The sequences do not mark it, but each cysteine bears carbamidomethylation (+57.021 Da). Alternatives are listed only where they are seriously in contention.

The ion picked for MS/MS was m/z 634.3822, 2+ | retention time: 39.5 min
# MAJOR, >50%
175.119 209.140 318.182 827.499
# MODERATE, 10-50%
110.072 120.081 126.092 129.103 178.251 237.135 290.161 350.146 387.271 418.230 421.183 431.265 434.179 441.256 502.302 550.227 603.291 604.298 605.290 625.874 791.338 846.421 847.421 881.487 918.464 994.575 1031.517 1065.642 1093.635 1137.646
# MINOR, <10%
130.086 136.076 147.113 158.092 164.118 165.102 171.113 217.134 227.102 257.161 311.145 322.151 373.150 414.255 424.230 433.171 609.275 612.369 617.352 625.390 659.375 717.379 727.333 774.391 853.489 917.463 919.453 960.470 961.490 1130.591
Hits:
#1 LGGGRPTLELVR (prob. 90%)
PTMs: none
Mass error: +7.1 ppm
Intensity explained: 30%
Cleavages seen: 5 of 11
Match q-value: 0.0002
Precursor neutral mass: 1266.750 Da
What each peak is: [(158.092, "y1-17"), (171.113, "b2"), (175.119, "y1"), (257.161, "y2-17"), (387.271, "y3"), (414.255, "y7^2+"), (424.230, "b5-17"), (441.256, "b5"), (612.369, "y5-17"), (625.874, "precursor-17^2+"), (827.499, "y7"), (853.489, "a9"), (881.487, "b9"), (994.575, "b10"), (1065.642, "a11"), (1093.635, "b11"), (1137.646, "y11-17")]

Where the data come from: organism=Moorella thermoacetica ATCC 39073. Experimental condition: strain: ATCC 39073. The digest was prepared with trypsin. MS/MS on Orbitrap Fusion Lumos, fragmentation by HCD.